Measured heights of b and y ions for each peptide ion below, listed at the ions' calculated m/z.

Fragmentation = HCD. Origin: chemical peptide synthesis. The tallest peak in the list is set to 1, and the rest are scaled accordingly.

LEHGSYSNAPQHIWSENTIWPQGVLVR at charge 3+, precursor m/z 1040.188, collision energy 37
175.12[0.26] "y1"
274.19[0.04] "y2"
380.19[0.32] "b3"
384.74[0.04] "y7^2+"
387.27[0.07] "y3"
437.21[0.07] "b4"
480.21[0.02] "b9^2+"
486.34[0.04] "y4"
524.25[0.10] "b5"
543.36[0.12] "y5"
661.30[0.20] "b12^2+"
671.42[0.07] "y6"
687.31[0.09] "b6"
717.84[0.06] "b13^2+"
768.47[1.00] "y7"
774.34[0.05] "b7"
888.38[0.10] "b8"
954.55[0.62] "y8"
959.42[0.34] "b9"
975.94[0.04] "b17^2+"
1056.47[0.05] "b10"
1067.64[0.21] "y9"
1168.68[0.16] "y10"
1184.53[0.24] "b11"
1282.73[0.18] "y11"
1321.59[0.04] "b12"
1411.77[0.10] "y12"
1434.68[0.04] "b13"
1498.80[0.26] "y13"
1684.88[0.33] "y14"
1797.96[0.06] "y15"
1935.02[0.02] "y16"

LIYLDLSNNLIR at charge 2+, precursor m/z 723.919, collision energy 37
175.12[0.30] "y1"
227.18[0.65] "b2"
288.20[0.08] "y2"
390.24[0.17] "b3"
401.29[0.04] "y3"
515.33[0.05] "y4"
629.37[0.14] "y5"
716.40[0.43] "y6"
829.49[0.66] "y7"
944.52[1.00] "y8"
1057.60[0.53] "y9"
1220.66[0.83] "y10"

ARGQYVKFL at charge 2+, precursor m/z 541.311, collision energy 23
228.15[0.01] "b2"
279.17[0.41] "y2"
338.18[0.01] "b6^2+"
402.23[0.05] "b7^2+"
407.27[0.14] "y3"
413.23[0.02] "b4"
475.76[1.00] "b8^2+"
506.33[0.01] "y4"
576.29[0.07] "b5"
675.36[0.56] "b6"
803.45[0.61] "b7"
854.48[0.01] "y7"

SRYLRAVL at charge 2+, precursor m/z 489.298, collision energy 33
132.10[0.34] "y1"
231.17[0.12] "y2"
244.14[0.20] "b2"
338.70[0.70] "b5^2+"
367.73[0.01] "y6^2+"
374.22[0.31] "b6^2+"
407.20[0.09] "b3"
423.75[0.45] "b7^2+"
445.78[0.11] "y7^2+"
458.31[0.20] "y4"
520.29[0.15] "b4"
571.39[0.27] "y5"
676.39[0.01] "b5"
734.46[1.00] "y6"

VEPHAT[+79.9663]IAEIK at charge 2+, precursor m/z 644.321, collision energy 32
147.11[0.28] "y1"
229.12[0.15] "b2"
260.20[0.33] "y2"
389.24[0.03] "y3"
460.28[0.11] "y4"
463.23[0.03] "b4"
481.74[0.19] "y8^2+"
530.27[1.00] "y9^2+"
534.27[0.04] "b5"
573.36[0.10] "y5"
715.28[0.03] "b6"
825.41[0.10] "y7"
1028.44[0.09] "b9"
1059.52[0.14] "y9"

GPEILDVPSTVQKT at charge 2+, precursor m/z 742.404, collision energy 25
155.08[0.08] "b2"
248.16[0.13] "y2"
284.12[0.48] "b3"
376.22[0.10] "y3"
397.21[0.32] "b4"
475.29[0.03] "y4"
510.29[0.24] "b5"
576.34[0.05] "y5"
625.32[0.16] "b6"
663.37[0.03] "y6"
713.89[0.03] "y13^2+"
724.39[0.44] "b7"
760.42[1.00] "y7"
859.49[0.23] "y8"
974.52[0.63] "y9"
1009.52[0.02] "b10"
1087.60[0.60] "y10"
1108.59[0.05] "b11"
1200.68[0.15] "y11"
1236.65[0.06] "b12"
1329.73[0.03] "y12"

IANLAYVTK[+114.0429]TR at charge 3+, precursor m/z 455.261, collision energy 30
175.12[0.07] "y1"
185.13[0.12] "b2"
276.17[0.16] "y2"
299.17[0.34] "b3"
310.18[0.08] "y4^2+"
359.71[0.03] "y5^2+"
412.26[0.06] "b4"
441.25[0.02] "y6^2+"
476.76[0.01] "y7^2+"
483.29[0.11] "b5"
518.30[0.24] "y3"
619.35[1.00] "y4"
646.36[0.05] "b6"
718.42[0.39] "y5"
881.48[0.34] "y6"
952.52[0.23] "y7"
1065.61[0.02] "y8"

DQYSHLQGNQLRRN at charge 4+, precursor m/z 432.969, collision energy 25
133.06[0.19] "y1"
244.09[0.14] "b2"
366.88[0.02] "y9^3+"
412.56[0.30] "y10^3+"
429.24[0.13] "y7^2+"
441.57[0.79] "y11^3+"
493.27[0.19] "y8^2+"
495.93[1.00] "y12^3+"
532.94[0.41] "b13^3+"
538.61[0.01] "y13^3+"
549.81[0.23] "y9^2+"
618.34[0.06] "y10^2+"
661.86[0.03] "y11^2+"

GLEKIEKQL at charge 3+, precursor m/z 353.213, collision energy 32
132.10[0.82] "y1"
171.11[0.55] "b2"
260.16[0.55] "y2"
379.74[0.41] "y6^2+"
388.26[1.00] "y3"
444.26[0.41] "y7^2+"
517.30[0.73] "y4"
541.33[0.09] "b5"
630.38[0.64] "y5"
670.38[0.05] "b6"
758.48[0.14] "y6"

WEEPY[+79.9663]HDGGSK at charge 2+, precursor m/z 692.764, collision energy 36
147.11[0.18] "y1"
234.14[0.11] "y2"
291.17[0.06] "y3"
316.13[0.49] "b2"
348.19[0.36] "y4"
422.16[0.02] "y7^2+"
445.17[0.08] "b3"
463.21[0.22] "y5"
470.68[0.55] "y8^2+"
600.27[0.36] "y6"
843.30[0.13] "y7"
940.36[1.00] "y8"
1037.34[0.02] "b7"
1069.40[0.05] "y9"
1198.44[0.08] "y10"

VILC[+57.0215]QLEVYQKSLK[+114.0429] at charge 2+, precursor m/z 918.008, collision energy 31
213.16[0.76] "b2"
261.16[1.00] "y1"
326.24[0.27] "b3"
374.24[0.27] "y2"
461.27[0.26] "y3"
486.27[0.12] "b4"
589.37[0.61] "y4"
614.33[0.26] "b5"
675.37[0.05] "y10^2+"
717.43[0.32] "y5"
727.42[0.15] "b6"
755.39[0.18] "y11^2+"
811.93[0.18] "y12^2+"
856.46[0.25] "b7"
880.49[0.93] "y6"
955.53[0.19] "b8"
979.56[0.54] "y7"
1108.60[0.77] "y8"
1118.59[0.07] "b9"
1221.68[0.48] "y9"
1349.74[0.16] "y10"
1461.78[0.08] "b12"
1509.77[0.25] "y11"
1574.86[0.07] "b13"
1622.86[0.14] "y12"

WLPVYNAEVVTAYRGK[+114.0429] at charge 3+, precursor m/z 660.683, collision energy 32
261.16[0.04] "y1"
300.17[0.21] "b2"
318.18[0.05] "y2"
354.69[0.01] "y5^2+"
397.22[0.02] "b3"
405.22[0.05] "y6^2+"
454.75[0.01] "y7^2+"
496.29[0.02] "b4"
637.34[0.37] "y4"
659.36[0.02] "b5"
661.35[0.05] "y11^2+"
708.38[0.41] "y5"
742.88[0.01] "y12^2+"
773.40[0.25] "b6"
792.41[0.04] "y13^2+"
809.43[1.00] "y6"
831.94[0.02] "b14^2+"
840.94[0.17] "y14^2+"
844.44[0.03] "b7"
908.49[0.57] "y7"
973.48[0.06] "b8"
1007.56[0.28] "y8"
1072.55[0.02] "b9"
1136.61[0.18] "y9"
1207.64[0.11] "y10"
1321.69[0.10] "y11"
1484.75[0.12] "y12"

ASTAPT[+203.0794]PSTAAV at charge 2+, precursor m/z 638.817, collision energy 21
118.09[0.03] "y1"
189.12[0.17] "y2"
260.16[0.06] "y3"
331.16[0.20] "b4"
545.29[1.00] "y6"
946.47[0.08] "y8"

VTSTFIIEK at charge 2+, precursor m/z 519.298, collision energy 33
147.11[0.15] "y1"
201.12[0.54] "b2"
276.16[0.26] "y2"
325.20[0.01] "y5^2+"
389.24[0.57] "y3"
502.32[0.27] "y4"
649.39[0.28] "y5"
750.44[0.23] "y6"
837.47[1.00] "y7"
938.52[0.54] "y8"